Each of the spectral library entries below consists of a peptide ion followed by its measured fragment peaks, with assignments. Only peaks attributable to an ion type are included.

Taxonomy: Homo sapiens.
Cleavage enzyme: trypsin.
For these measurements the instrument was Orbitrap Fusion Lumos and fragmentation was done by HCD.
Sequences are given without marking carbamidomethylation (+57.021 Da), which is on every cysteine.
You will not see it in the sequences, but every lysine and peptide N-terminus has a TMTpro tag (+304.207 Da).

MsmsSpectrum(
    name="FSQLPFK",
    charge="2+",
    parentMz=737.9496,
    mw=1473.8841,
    mz=[120.081, 305.214, 424.288, 451.320, 452.283, 539.316, 598.388, 639.377, 649.363, 667.373, 695.441, 752.463, 780.457, 808.525, 1023.614, 1024.579],
    y=[0.21, 0.13, 0.07, 0.33, 0.22, 0.10, 0.06, 0.05, 0.07, 0.48, 1.00, 0.15, 0.60, 0.14, 0.14, 0.06],
    ion=["imm. F", "cleaved tag", "a1+", "y1+", "b1+", "b2+", "y2+", "a3+", "b3-H2O+", "b3+", "y3+", "a4+", "b4+", "y4+", "y6+", "b6+"]
)
Chance of being right: 0.99